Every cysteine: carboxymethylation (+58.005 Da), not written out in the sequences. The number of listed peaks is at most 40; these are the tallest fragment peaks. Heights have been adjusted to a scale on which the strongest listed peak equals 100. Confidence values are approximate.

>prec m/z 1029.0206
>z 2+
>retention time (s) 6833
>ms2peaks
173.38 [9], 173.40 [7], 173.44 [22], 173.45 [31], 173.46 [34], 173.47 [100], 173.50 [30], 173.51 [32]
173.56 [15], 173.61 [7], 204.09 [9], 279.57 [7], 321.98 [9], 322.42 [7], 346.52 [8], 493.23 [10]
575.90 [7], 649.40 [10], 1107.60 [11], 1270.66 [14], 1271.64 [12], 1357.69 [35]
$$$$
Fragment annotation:
- 649.40: y5
- 1107.60: y9
- 1270.66: y10 +Y
- 1357.69: y11 +S
Top candidate: IEQDTISYTELDFELIK
Match probability: 0.90
Modifications: none; Elemental formula: C93H145N19O33; Matched intensity: 16%; Bonds covered: 4 of 16; Residues the ladder does not order: I1-I6, T9-D12, F13-K17

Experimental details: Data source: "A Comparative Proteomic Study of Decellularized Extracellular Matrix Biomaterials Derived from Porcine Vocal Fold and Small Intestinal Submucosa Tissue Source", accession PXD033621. Material from Sus scrofa was analysed. The sample: material: vocal fold; treatment: native (not decellularized). The proteins underwent trypsin digestion. The measurements were made on Orbitrap Fusion.